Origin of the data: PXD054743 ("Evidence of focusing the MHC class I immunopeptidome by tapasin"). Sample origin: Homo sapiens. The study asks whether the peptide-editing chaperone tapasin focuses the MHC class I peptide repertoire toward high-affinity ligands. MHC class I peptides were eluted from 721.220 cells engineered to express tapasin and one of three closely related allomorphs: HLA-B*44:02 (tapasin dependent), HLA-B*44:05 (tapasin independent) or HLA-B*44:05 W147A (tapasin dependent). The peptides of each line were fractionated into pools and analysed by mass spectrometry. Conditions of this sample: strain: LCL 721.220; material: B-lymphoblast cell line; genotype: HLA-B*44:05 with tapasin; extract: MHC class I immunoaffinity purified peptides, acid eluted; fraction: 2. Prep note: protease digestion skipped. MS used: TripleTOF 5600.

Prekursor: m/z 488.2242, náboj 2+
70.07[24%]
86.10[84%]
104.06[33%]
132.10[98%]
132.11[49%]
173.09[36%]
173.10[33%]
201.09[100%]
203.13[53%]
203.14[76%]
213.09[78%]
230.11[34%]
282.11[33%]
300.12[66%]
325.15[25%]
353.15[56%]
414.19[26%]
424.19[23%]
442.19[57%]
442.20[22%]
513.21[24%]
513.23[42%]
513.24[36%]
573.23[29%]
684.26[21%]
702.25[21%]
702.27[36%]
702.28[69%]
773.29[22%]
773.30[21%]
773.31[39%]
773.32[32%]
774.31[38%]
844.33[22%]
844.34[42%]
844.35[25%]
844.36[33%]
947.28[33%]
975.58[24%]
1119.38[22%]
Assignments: 132.10 [y1], 203.14 [y2], 201.09 [b2], 702.28 [b7], 773.31 [b8], 844.35 [b9], 684.26 [b7-H2O], 173.10 [a2], 230.11 [int(SAA)], 282.11 [int(PDS-H2O)], 300.12 [int(PDS)], 442.19 [int(PDSAA)], 513.23 [int(PDSAAA)], 70.07 [imm. P], 104.06 [imm. M], 774.31 [b8 isotope]
Putative IDs:
  AEMPDSAAAL (confidence 90%)
Calculated mass: 974.4379 Da; Explained intensity: 48%; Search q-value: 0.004; Protein match: Gasdermin-E (GSDME, O60443); Protein positions: 394-403; Species: Homo sapiens; Precursor neutral mass: 974.434 Da